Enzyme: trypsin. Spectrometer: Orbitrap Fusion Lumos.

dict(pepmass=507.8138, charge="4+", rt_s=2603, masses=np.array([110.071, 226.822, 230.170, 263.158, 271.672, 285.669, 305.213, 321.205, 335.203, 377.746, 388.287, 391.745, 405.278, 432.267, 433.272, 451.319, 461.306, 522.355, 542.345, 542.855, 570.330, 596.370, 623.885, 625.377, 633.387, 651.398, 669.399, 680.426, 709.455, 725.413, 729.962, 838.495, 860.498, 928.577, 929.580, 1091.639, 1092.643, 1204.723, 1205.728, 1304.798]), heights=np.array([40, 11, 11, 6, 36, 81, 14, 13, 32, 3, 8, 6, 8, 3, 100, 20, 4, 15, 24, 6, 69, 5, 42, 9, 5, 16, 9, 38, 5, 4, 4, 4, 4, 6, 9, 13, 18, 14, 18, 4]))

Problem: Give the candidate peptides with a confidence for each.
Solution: [+304.2071]-QHVIYK[+304.2071]EAK[+304.2071] (99%)

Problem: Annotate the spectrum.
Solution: 433.272 b1; 285.669 b2++; 570.330 b2; 623.885 y5++; 110.071 H immonium; 680.426 y6++; 335.203 b3++; 451.319 y1; 651.398 y3; 522.355 y2; 305.213 whole tag; 669.399 b3; 405.278 a1; 391.745 b4++; 596.370 internal YK[+304.2071]; 633.387 y3-H2O; 709.455 internal IYK[+304.2071]; 729.962 y7++; 725.413 internal YK[+304.2071]E; 838.495 internal IYK[+304.2071]E

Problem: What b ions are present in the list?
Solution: b1, b2, b3 and b4.